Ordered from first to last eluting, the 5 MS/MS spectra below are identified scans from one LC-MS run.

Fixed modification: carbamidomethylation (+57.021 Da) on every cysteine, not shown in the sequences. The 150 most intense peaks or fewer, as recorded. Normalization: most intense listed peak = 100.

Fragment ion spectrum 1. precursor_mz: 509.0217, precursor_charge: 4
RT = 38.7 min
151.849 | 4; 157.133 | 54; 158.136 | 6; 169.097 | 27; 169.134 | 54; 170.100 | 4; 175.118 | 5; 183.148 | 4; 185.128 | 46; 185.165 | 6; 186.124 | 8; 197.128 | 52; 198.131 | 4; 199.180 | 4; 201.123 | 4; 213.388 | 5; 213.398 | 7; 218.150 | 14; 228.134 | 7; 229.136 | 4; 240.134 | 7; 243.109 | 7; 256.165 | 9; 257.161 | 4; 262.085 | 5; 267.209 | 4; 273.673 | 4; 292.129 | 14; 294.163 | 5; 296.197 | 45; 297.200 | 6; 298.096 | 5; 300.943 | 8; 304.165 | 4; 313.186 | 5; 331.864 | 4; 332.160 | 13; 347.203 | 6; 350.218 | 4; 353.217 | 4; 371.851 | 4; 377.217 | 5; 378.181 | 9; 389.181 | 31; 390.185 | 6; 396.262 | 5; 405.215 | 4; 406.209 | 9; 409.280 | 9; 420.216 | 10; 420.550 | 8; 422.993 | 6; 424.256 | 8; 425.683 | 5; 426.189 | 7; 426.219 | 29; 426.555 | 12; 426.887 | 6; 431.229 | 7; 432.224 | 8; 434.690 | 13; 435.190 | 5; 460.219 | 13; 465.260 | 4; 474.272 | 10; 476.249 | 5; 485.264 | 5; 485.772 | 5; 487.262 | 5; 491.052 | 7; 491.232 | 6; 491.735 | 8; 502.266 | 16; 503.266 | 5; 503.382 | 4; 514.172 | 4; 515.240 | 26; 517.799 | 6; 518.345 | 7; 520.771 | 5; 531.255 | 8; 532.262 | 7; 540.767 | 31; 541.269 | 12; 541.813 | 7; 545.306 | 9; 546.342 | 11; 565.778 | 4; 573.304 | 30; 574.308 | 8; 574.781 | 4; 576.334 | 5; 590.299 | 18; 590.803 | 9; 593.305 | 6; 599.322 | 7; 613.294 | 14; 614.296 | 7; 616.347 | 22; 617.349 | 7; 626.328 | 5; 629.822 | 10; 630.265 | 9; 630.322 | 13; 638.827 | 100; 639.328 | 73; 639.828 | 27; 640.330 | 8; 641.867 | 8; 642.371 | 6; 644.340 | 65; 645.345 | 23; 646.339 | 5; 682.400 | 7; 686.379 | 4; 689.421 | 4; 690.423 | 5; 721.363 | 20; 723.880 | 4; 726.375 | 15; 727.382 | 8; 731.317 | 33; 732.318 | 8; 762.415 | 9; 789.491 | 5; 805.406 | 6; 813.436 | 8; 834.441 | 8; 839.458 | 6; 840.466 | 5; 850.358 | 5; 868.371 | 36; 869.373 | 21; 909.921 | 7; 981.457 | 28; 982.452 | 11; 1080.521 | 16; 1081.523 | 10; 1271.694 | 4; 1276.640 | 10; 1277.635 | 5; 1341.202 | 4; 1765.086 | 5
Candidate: ALAPAYGIPVVLHTDHCAK
P(correct): 99%
Peak labels: 638.827 is y11²⁺, 639.328 is y11²⁺ M+1, 644.340 is b7, 157.133 is a2, 169.134 is internal PV-CO, 197.128 is internal PV, 185.128 is b2, 296.197 is internal PVV, 868.371 is y7, 731.317 is y6, 389.181 is internal PAYG, 540.767 is y9²⁺, 426.219 is y11³⁺, 981.457 is y8, 639.828 is y11²⁺ M+2, 169.097 is internal AP, 515.240 is y4, 645.345 is b7 M+1, 616.347 is a7, 869.373 is y7 M+1, 590.299 is y10²⁺, 1080.521 is y9, 502.266 is internal PAYGI, 292.129 is internal AYG, 218.150 is y2, 332.160 is internal PAY, 630.322 is y11-H2O²⁺ M+1, 434.690 is y7²⁺, 541.269 is y9²⁺ M+1, 426.555 is y11³⁺ M+1, 982.452 is y8 M+1, 546.342 is internal PVVLH, 1081.523 is y9 M+1, 629.822 is y11-H2O²⁺, 1276.640 is y11, 590.803 is y10²⁺ M+1, 630.265 is y5, 378.181 is y3, 256.165 is b3, 409.280 is internal IPVV, 424.256 is b5, 732.318 is y6 M+1, 640.330 is y11²⁺ M+3, 617.349 is a7 M+1, 431.229 is internal YGIP, 240.134 is internal APA, 599.322 is internal PAYGIP, 491.232 is y8²⁺, 390.185 is internal PAYG M+1, 805.406 is y14²⁺, 593.305 is y16³⁺, 426.887 is y11³⁺ M+2, 158.136 is a2 M+1, 297.200 is internal PVV M+1, 850.358 is y7-H2O, 1277.635 is y11 M+1, 435.190 is y7²⁺ M+1, 298.096 is internal HC, 626.328 is b7-H2O, 503.266 is internal PAYGI M+1, 396.262 is a5, 425.683 is y7-H2O²⁺, 723.880 is y13²⁺, 353.217 is b4, 198.131 is internal PV M+1, 350.218 is internal VLH, 170.100 is internal AP M+1, 514.172 is internal TDHC, 405.215 is internal AYGI, 201.123 is y2-NH3

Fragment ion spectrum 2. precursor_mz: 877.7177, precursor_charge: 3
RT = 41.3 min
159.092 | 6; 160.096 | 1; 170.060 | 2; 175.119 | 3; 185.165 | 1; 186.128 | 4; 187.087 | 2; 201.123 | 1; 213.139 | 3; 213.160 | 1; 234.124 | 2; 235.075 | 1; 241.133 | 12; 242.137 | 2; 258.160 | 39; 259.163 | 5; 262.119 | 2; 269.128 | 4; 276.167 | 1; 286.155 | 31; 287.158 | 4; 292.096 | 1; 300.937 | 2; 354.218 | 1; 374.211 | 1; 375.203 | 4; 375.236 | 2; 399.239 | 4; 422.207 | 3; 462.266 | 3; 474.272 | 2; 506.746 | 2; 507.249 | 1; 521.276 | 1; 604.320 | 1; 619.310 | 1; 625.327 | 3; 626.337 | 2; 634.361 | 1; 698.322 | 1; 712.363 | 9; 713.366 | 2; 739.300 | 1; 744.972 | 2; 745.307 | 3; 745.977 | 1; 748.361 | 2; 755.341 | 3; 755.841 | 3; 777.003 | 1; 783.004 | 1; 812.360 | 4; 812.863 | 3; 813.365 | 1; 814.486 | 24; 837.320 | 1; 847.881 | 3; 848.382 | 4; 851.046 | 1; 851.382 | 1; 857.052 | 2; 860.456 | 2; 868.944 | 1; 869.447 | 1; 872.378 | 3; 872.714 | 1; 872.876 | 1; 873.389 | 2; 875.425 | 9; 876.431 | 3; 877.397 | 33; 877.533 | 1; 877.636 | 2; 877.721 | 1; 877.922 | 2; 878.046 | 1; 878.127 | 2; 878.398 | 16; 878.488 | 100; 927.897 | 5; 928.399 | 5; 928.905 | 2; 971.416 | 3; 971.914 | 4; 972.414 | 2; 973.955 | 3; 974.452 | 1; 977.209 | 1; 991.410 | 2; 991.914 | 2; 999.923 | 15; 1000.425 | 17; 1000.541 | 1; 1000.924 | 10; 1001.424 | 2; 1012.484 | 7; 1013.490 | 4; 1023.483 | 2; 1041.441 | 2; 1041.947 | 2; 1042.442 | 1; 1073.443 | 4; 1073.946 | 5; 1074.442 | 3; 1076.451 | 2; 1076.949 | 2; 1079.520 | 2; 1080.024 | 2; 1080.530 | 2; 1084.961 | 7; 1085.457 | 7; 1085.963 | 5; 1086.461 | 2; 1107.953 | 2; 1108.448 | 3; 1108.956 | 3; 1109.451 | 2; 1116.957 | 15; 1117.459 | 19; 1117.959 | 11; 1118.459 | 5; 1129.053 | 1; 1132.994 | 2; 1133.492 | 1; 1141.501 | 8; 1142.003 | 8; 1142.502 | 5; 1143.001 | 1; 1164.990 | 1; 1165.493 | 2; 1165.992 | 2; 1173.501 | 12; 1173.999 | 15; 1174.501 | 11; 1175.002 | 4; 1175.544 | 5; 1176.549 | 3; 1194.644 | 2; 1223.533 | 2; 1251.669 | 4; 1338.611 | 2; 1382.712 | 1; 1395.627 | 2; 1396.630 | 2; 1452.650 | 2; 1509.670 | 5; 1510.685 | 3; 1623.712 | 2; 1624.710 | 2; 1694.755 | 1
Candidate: WVISM[Oxidation]GSCANGGGYYHYSYSVTR
P(correct): 99%
Peak labels: 258.160 is a2, 286.155 is b2, 1117.459 is y20²⁺ M+1, 1000.425 is y18²⁺ M+1, 1116.957 is y20²⁺, 1173.999 is y21²⁺ M+1, 999.923 is y18²⁺, 1173.501 is y21²⁺, 1117.959 is y20²⁺ M+2, 1174.501 is y21²⁺ M+2, 1000.924 is y18²⁺ M+2, 875.425 is y7, 712.363 is y6, 1142.003 is y21-CH4SO²⁺ M+1, 1141.501 is y21-CH4SO²⁺, 1012.484 is y8, 1085.457 is y20-CH4SO²⁺ M+1, 1084.961 is y20-CH4SO²⁺, 159.092 is imm W, 1142.502 is y21-CH4SO²⁺ M+2, 1175.544 is y9, 1073.946 is y19²⁺ M+1, 927.897 is y16²⁺, 1085.963 is y20-CH4SO²⁺ M+2, 1509.670 is y13, 928.399 is y16²⁺ M+1, 259.163 is a2 M+1, 1118.459 is y20²⁺ M+3, 812.360 is y14²⁺, 1073.443 is y19²⁺, 1175.002 is y21²⁺ M+3, 971.914 is y17²⁺ M+1, 399.239 is b3, 287.158 is b2 M+1, 1013.490 is y8 M+1, 848.382 is y15²⁺ M+1, 847.881 is y15²⁺, 755.841 is y13²⁺ M+1, 971.416 is y17²⁺, 1108.448 is y20-NH3²⁺, 1074.442 is y19²⁺ M+2, 745.307 is y20³⁺ M+1, 462.266 is y4, 175.119 is y1, 755.341 is y13²⁺, 625.327 is y5, 1108.956 is y20-NH3²⁺ M+1, 812.863 is y14²⁺ M+1, 1510.685 is y13 M+1, 876.431 is y7 M+1, 1176.549 is y9 M+1, 1624.710 is y14 M+1, 713.366 is b7-CH4SO, 1623.712 is y14, 1395.627 is y11, 991.410 is y18-NH3²⁺, 506.746 is y8²⁺, 1452.650 is y12, 1001.424 is y18²⁺ M+3, 991.914 is y18-NH3²⁺ M+1, 1041.947 is y19-CH4SO²⁺ M+1, 1165.493 is y21-NH3²⁺ M+1, 1109.451 is y20-NH3²⁺ M+2, 1041.441 is y19-CH4SO²⁺, 1107.953 is y20-H2O²⁺, 972.414 is y17²⁺ M+2, 744.972 is y20³⁺, 928.905 is y16²⁺ M+2, 375.236 is y3, 1086.461 is y20-CH4SO²⁺ M+3, 1396.630 is y11 M+1, 873.389 is b8-CH4SO, 1165.992 is y21-NH3²⁺ M+2, 1338.611 is y10, 813.365 is y14²⁺ M+2, 1164.990 is y21-NH3²⁺, 235.075 is internal SM[Oxidation], 201.123 is internal IS, 160.096 is imm W M+1, 1694.755 is y15, 276.167 is y2, 185.165 is internal VI-CO, 698.322 is y11²⁺, 507.249 is y8²⁺ M+1, 1143.001 is y21-CH4SO²⁺ M+3, 1042.442 is y19-CH4SO²⁺ M+2, 213.160 is internal VI, 292.096 is internal SM[Oxidation]G, 877.721 is p³⁺

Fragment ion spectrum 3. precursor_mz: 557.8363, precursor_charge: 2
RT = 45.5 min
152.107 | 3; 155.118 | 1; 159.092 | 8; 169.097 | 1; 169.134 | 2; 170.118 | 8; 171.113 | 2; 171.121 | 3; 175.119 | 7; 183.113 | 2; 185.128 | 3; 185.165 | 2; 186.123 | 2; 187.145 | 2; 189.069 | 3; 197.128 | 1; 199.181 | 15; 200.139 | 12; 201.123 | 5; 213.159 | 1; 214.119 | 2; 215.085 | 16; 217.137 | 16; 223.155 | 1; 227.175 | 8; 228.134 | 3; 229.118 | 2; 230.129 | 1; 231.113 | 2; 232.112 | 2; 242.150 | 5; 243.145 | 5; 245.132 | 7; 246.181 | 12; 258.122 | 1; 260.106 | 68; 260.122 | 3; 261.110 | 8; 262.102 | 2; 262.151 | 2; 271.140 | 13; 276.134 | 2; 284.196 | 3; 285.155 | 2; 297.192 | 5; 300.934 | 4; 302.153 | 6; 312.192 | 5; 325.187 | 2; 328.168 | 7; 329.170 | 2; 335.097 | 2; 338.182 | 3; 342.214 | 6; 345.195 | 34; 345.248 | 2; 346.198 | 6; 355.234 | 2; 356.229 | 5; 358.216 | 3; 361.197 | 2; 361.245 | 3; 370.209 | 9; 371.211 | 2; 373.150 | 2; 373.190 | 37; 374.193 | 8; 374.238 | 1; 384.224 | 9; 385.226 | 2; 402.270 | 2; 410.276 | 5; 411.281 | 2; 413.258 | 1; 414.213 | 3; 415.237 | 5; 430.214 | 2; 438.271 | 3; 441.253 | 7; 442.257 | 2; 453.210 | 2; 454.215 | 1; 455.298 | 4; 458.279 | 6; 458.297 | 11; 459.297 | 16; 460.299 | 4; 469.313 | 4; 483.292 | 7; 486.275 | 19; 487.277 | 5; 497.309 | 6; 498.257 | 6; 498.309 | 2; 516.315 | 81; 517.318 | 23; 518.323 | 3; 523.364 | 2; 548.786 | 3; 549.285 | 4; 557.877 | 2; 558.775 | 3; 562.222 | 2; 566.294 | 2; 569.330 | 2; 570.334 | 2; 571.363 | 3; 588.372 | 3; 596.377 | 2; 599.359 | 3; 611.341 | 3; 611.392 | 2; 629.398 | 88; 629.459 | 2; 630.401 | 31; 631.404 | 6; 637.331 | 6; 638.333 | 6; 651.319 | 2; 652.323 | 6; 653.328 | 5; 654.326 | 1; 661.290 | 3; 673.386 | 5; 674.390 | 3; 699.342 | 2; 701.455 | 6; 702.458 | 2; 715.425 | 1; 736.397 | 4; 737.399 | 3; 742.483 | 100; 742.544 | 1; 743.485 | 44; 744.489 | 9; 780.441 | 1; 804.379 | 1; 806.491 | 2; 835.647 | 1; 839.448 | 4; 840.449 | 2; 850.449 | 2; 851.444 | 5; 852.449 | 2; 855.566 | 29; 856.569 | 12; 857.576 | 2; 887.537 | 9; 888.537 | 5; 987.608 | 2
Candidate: AGMIILGGGVVK
P(correct): 99%
Peak labels: 742.483 is y8, 629.398 is y7, 516.315 is y6, 260.106 is b3, 743.485 is y8 M+1, 373.190 is b4, 345.195 is a4, 630.401 is y7 M+1, 855.566 is y9, 517.318 is y6 M+1, 486.275 is b5, 459.297 is y5, 217.137 is internal MI-CO, 199.181 is internal II-CO, 271.140 is internal GGGV, 856.569 is y9 M+1, 246.181 is y2, 744.489 is y8 M+2, 261.110 is b3 M+1, 374.193 is b4 M+1, 227.175 is internal II, 245.132 is internal MI, 302.153 is internal GMI, 458.279 is a5, 346.198 is a4 M+1, 631.404 is y7 M+2, 415.237 is internal GMII, 487.277 is b5 M+1, 460.299 is y5 M+1, 228.134 is internal LGG, 284.196 is internal ILG, 599.359 is b6, 571.363 is a6, 518.323 is y6 M+2, 189.069 is internal GM, 358.216 is internal MII, 285.155 is internal LGGG, 402.270 is y4, 857.576 is y9 M+2, 171.113 is internal LG, 232.112 is a3, 214.119 is internal GGV, 345.248 is y3

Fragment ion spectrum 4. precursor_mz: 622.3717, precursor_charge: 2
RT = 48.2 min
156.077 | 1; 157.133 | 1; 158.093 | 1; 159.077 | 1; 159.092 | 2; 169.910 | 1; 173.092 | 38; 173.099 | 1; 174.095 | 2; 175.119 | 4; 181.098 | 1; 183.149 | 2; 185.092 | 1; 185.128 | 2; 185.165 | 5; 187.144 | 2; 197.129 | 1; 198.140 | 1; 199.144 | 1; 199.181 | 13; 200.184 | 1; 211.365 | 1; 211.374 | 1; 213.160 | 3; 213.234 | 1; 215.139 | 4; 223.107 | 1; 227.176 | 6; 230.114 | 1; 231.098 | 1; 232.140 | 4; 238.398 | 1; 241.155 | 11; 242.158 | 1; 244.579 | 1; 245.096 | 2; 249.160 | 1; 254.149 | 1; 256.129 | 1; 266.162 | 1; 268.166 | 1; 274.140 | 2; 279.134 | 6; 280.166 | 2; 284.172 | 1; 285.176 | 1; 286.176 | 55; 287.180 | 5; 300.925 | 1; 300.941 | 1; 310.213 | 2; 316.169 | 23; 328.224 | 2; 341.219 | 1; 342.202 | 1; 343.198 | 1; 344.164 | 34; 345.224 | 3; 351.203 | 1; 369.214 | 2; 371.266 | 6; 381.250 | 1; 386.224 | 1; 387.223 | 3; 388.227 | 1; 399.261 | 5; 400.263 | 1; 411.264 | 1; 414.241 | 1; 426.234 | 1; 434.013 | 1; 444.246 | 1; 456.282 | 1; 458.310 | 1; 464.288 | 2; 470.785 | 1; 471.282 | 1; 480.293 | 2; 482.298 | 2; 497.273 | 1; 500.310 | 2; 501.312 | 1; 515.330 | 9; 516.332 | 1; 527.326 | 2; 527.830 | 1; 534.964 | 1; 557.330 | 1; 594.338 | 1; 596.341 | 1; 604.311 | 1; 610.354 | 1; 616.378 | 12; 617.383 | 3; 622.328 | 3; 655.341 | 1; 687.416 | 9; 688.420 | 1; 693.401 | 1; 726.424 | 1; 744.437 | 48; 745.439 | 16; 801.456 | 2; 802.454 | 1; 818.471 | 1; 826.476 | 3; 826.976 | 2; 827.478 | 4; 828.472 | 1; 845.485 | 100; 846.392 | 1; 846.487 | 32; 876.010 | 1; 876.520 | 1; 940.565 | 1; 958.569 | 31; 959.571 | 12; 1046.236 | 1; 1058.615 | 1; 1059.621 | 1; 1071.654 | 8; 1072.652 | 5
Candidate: TALITGATGLLGR
P(correct): 99%
Peak labels: 845.485 is y9, 286.176 is b3, 744.437 is y8, 173.092 is b2, 846.487 is y9 M+1, 958.569 is y10, 745.439 is y8 M+1, 199.181 is internal LI-CO, 959.571 is y10 M+1, 616.378 is y6, 687.416 is y7, 515.330 is y5, 1071.654 is y11, 371.266 is a4, 227.176 is internal LI, 287.180 is b3 M+1, 1072.652 is y11 M+1, 399.261 is b4, 175.119 is y1, 232.140 is y2, 215.139 is internal IT, 827.478 is y9-H2O, 345.224 is y3, 617.383 is y6 M+1, 527.326 is y11-H2O²⁺, 328.224 is internal LIT, 482.298 is b5-H2O, 310.213 is internal LIT-H2O, 187.144 is internal IT-CO, 174.095 is b2 M+1, 185.128 is internal AL, 500.310 is b5, 268.166 is b3-H2O, 230.114 is internal TGA, 688.420 is y7 M+1, 400.263 is b4 M+1, 610.354 is b7-H2O, 516.332 is y5 M+1, 471.282 is y10-H2O²⁺ M+1, 458.310 is y4, 343.198 is internal ITGA, 940.565 is y10-H2O, 414.241 is y9-H2O²⁺, 470.785 is y10-H2O²⁺, 557.330 is b6, 159.077 is internal TG, 726.424 is y8-H2O, 527.830 is y11-H2O²⁺ M+1, 158.093 is y1-NH3, 157.133 is internal AL-CO, 381.250 is b4-H2O, 341.219 is internal GLLG, 200.184 is internal LI-CO M+1, 197.129 is internal IT-H2O, 501.312 is b5 M+1

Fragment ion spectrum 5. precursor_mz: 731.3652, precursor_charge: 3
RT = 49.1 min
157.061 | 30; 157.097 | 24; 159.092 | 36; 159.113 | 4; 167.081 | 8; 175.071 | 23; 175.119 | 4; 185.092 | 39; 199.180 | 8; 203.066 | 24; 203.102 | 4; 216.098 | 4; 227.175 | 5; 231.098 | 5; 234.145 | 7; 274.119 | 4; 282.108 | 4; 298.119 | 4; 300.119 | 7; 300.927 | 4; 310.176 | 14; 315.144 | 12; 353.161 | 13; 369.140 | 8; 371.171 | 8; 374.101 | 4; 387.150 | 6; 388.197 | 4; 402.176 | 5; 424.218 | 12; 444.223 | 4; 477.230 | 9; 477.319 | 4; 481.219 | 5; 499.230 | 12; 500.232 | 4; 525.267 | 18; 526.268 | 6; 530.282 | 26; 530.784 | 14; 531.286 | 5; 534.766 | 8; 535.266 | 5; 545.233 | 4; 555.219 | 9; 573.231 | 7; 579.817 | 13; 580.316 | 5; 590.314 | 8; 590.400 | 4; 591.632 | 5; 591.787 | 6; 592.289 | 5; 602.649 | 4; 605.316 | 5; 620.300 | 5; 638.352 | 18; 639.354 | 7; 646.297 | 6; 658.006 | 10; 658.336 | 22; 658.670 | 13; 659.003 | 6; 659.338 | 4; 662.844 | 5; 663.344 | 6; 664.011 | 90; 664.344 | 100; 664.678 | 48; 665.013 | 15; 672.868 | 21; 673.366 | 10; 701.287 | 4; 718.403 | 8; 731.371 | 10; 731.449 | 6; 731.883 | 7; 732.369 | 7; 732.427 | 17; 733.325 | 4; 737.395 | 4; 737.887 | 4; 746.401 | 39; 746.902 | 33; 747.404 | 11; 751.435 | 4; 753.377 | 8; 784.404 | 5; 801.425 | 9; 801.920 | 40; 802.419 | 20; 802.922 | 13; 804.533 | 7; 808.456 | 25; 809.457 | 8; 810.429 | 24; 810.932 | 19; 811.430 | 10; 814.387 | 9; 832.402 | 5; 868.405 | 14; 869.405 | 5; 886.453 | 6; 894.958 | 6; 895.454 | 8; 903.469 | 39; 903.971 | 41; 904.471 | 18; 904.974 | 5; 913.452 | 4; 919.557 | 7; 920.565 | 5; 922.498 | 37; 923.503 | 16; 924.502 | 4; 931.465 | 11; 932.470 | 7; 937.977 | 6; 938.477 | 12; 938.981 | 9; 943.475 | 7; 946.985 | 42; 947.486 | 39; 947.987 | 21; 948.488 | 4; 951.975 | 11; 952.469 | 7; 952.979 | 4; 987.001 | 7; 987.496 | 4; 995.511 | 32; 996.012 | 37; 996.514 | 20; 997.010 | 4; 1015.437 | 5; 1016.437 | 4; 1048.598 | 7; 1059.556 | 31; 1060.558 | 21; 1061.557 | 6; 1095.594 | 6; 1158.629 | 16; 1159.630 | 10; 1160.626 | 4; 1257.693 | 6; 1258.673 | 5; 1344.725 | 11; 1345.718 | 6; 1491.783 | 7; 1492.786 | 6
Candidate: SDPSWQFSVVHNGIITNYK
P(correct): 99%
Peak labels: 664.344 is y17³⁺ M+1, 664.011 is y17³⁺, 664.678 is y17³⁺ M+2, 946.985 is y16²⁺, 903.971 is y15²⁺ M+1, 801.920 is y14-NH3²⁺, 746.401 is y13²⁺, 903.469 is y15²⁺, 185.092 is internal PS, 947.486 is y16²⁺ M+1, 922.498 is y8, 996.012 is y17²⁺ M+1, 159.092 is imm W, 746.902 is y13²⁺ M+1, 995.511 is y17²⁺, 1059.556 is y9, 530.282 is y9²⁺, 808.456 is y7, 810.429 is y14²⁺, 157.097 is internal PS-CO, 203.066 is b2, 175.071 is a2, 1060.558 is y9 M+1, 947.987 is y16²⁺ M+2, 672.868 is y12²⁺, 802.419 is y14-NH3²⁺ M+1, 996.514 is y17²⁺ M+2, 810.932 is y14²⁺ M+1, 525.267 is y4, 638.352 is y5, 904.471 is y15²⁺ M+2, 923.503 is y8 M+1, 1158.629 is y10, 665.013 is y17³⁺ M+3, 310.176 is y2, 530.784 is y9²⁺ M+1, 353.161 is internal PSW-H2O, 802.922 is y14-NH3²⁺ M+2, 579.817 is y10²⁺, 499.230 is internal PSWQ, 315.144 is internal WQ, 424.218 is y3, 938.477 is y16-NH3²⁺, 1344.725 is y12, 747.404 is y13²⁺ M+2, 1159.630 is y10 M+1, 673.366 is y12²⁺ M+1, 811.430 is y14²⁺ M+2, 938.981 is y16-NH3²⁺ M+1, 555.219 is b5-H2O, 801.425 is y14-H2O²⁺, 167.081 is internal PS-H2O, 809.457 is y7 M+1, 895.454 is y15-NH3²⁺ M+1, 199.180 is internal II-CO, 371.171 is internal PSW, 369.140 is b4-H2O, 987.001 is y17-NH3²⁺, 1491.783 is y13, 300.119 is b3, 573.231 is b5, 639.354 is y5 M+1, 526.268 is y4 M+1, 1492.786 is y13 M+1, 894.958 is y15-NH3²⁺, 1345.718 is y12 M+1, 387.150 is b4, 646.297 is internal PSWQF, 1257.693 is y11, 1061.557 is y9 M+2, 937.977 is y16-H2O²⁺, 402.176 is internal SWQ, 531.286 is y9²⁺ M+2, 904.974 is y15²⁺ M+3, 227.175 is internal II, 580.316 is y10²⁺ M+1, 751.435 is y6, 1160.626 is y10 M+2, 997.010 is y17²⁺ M+3, 701.287 is b6, 274.119 is internal SW, 282.108 is b3-H2O, 733.325 is internal PSWQFS, 987.496 is y17-NH3²⁺ M+1, 216.098 is internal TN, 500.232 is internal PSWQ M+1, 948.488 is y16²⁺ M+3, 737.395 is y13-H2O²⁺, 924.502 is y8 M+2, 545.233 is a5, 737.887 is y13-NH3²⁺

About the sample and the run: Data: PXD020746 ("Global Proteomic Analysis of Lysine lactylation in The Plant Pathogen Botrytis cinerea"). enzyme=trypsin. Note that the data were acquired on Q Exactive HF with HCD fragmentation.